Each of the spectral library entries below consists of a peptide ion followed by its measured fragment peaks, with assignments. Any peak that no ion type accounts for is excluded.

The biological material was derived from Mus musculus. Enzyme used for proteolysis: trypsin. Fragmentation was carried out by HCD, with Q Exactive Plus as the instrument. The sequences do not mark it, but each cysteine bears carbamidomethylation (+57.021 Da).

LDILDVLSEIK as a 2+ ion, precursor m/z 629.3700
• peak 129.102 27 (y1-18)
• peak 130.086 17 (y1-17)
• peak 147.112 22 (y1)
• peak 199.180 26 (internal IL-28)
• peak 201.123 62 (a2)
• peak 227.175 12 (internal IL)
• peak 229.118 80 (b2)
• peak 260.196 24 (y2)
• peak 328.186 21 (internal LDV)
• peak 330.165 10 (internal LSE)
• peak 342.201 53 (b3)
• peak 389.238 11 (y3)
• peak 441.270 13 (internal ILDV)
• peak 457.229 11 (internal DILD)
• peak 476.270 46 (y4)
• peak 589.359 30 (y5)
• peak 688.424 40 (y6)
• peak 803.449 100 (y7)
• peak 916.533 92 (y8)
• peak 1029.625 26 (y9)
• peak 1144.646 16 (y10)
Assignment confidence: near certain

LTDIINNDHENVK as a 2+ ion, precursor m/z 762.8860
• peak 129.102 49 (y1-18)
• peak 130.086 11 (y1-17)
• peak 147.112 26 (y1)
• peak 187.143 22 (a2)
• peak 197.128 17 (b2-18)
• peak 201.123 32 (internal DI-28)
• peak 215.138 25 (b2)
• peak 229.117 11 (internal DI)
• peak 312.154 53 (b3-18)
• peak 330.165 100 (b3)
• peak 415.254 48 (a4)
• peak 443.249 30 (b4)
• peak 489.266 14 (y4)
• peak 541.765 14 (y9^2)
• peak 598.301 12 (y10^2)
• peak 626.325 33 (y5)
• peak 655.821 11 (y11^2)
• peak 706.339 11 (y12^2)
• peak 741.350 14 (y6)
• peak 754.378 9 (precursor-17^2)
• peak 855.398 19 (y7)
• peak 951.425 11 (y8-18)
• peak 952.412 19 (y8-17)
• peak 969.436 85 (y8)
• peak 1064.514 12 (y9-18)
• peak 1082.518 62 (y9)
• peak 1195.601 11 (y10)
• peak 1310.631 23 (y11)
Assignment confidence: near certain

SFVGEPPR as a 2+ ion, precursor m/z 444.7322
• peak 70.066 47 (P immonium)
• peak 72.081 43 (V immonium)
• peak 84.045 8 (E-18 immonium)
• peak 102.055 6 (E immonium)
• peak 120.081 17 (F immonium)
• peak 129.102 24 (internal VG-28)
• peak 157.097 6 (internal VG)
• peak 175.119 23 (y1)
• peak 207.112 100 (a2)
• peak 235.108 39 (b2)
• peak 272.171 9 (y2)
• peak 352.197 10 (y3-17)
• peak 369.224 45 (y3)
• peak 498.267 5 (y4)
• peak 555.287 55 (y5)
• peak 654.356 40 (y6)
Assignment confidence: near certain

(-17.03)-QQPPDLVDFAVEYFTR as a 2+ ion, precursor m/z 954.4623
• peak 136.075 13 (Y immonium)
• peak 175.119 13 (y1)
• peak 310.140 77 (internal PPD)
• peak 522.292 14 (internal PPDLV)
• peak 549.230 21 (b5)
• peak 586.298 22 (y4)
• peak 637.315 28 (internal PPDLVD)
• peak 662.314 13 (b6)
• peak 715.347 18 (y5)
• peak 814.410 19 (y6)
• peak 834.916 100 (y14^2)
• peak 885.452 20 (y7)
• peak 1032.509 33 (y8)
• peak 1147.541 79 (y9)
• peak 1246.612 32 (y10)
• peak 1359.697 16 (y11)
• peak 1571.769 17 (y13)
Assignment confidence: near certain